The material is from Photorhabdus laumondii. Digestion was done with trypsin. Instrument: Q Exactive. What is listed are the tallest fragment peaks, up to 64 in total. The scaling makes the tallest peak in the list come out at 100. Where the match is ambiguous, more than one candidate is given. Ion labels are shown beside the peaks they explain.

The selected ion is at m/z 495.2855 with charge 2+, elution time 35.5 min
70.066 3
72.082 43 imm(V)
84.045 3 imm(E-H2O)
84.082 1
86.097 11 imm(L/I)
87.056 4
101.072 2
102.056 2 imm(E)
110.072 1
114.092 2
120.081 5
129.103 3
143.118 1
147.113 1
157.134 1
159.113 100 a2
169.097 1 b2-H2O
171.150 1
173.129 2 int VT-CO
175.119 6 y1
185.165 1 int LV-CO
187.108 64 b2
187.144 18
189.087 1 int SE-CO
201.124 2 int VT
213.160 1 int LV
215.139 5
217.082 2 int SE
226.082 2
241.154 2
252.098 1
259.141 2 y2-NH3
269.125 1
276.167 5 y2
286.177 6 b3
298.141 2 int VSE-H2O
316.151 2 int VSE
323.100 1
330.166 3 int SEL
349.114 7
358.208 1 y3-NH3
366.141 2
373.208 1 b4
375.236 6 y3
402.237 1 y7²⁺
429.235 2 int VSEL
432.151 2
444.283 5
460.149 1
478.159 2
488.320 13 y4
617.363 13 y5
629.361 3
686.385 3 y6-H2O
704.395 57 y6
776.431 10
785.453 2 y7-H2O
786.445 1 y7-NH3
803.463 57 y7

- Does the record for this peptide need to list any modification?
  No, none to report.

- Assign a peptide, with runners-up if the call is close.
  {"SVVSELVTR": "99%"}